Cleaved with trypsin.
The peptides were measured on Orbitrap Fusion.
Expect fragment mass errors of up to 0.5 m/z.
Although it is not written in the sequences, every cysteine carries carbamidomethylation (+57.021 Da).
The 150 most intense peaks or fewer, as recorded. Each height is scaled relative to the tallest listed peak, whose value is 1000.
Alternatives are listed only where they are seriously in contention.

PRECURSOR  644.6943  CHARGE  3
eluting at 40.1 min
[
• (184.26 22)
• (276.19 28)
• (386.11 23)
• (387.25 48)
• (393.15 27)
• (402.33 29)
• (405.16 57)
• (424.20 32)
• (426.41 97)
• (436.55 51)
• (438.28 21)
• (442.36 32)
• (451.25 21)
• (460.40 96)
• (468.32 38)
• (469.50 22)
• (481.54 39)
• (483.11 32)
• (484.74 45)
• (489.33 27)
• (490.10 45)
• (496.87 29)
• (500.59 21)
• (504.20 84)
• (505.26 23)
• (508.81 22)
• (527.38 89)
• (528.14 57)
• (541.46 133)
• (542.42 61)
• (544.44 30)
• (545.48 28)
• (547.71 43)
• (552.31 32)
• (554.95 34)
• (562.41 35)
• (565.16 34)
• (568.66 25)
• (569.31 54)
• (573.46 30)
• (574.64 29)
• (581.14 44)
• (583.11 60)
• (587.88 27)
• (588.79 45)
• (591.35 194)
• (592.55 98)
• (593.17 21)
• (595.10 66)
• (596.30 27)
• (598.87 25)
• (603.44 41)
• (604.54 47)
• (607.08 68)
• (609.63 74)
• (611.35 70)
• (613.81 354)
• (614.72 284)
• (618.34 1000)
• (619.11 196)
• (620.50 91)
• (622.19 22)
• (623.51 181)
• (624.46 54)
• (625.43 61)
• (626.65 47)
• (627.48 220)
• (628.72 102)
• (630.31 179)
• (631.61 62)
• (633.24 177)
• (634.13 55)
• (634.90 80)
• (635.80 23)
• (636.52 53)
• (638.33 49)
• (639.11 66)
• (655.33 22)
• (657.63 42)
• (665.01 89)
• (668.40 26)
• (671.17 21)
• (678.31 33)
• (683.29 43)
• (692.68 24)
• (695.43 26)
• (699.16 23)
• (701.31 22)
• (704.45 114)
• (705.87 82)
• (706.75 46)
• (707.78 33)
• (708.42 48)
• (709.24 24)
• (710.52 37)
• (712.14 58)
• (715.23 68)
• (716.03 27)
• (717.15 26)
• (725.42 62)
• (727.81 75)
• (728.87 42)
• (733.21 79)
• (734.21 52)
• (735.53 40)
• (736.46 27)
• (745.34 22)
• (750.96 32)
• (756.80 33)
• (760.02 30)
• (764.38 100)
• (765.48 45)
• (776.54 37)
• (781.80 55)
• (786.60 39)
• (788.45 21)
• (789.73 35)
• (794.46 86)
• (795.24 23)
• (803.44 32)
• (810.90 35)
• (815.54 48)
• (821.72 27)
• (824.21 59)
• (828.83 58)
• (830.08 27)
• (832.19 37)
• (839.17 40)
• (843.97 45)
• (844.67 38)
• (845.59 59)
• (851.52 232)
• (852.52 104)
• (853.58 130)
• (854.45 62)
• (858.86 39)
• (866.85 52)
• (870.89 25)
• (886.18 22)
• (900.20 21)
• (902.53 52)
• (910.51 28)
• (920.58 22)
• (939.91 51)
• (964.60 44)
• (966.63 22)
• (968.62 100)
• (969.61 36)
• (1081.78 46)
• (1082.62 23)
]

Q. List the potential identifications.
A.
1) LLQLTGVDQIFSIVEEK (firm)

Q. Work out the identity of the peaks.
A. 276.19 = y2 | 426.41 = y7++ | 468.32 = b4 | 504.20 = y4 | 505.26 = y4 M+1 | 541.46 = b10++ or a5 | 704.45 = y6 | 705.87 = b13-H2O++ | 725.42 = b7 | 764.38 = b14++ | 851.52 = y7 | 852.52 = y7 M+1 | 853.58 = y15++ | 964.60 = y8 | 968.62 = b9 | 969.61 = b9 M+1 | 1081.78 = b10 | 1082.62 = b10 M+1

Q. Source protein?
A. Anti-sigma factor antagonist (B2M23_11780, A0AAC9QUH5), residues 87 to 103.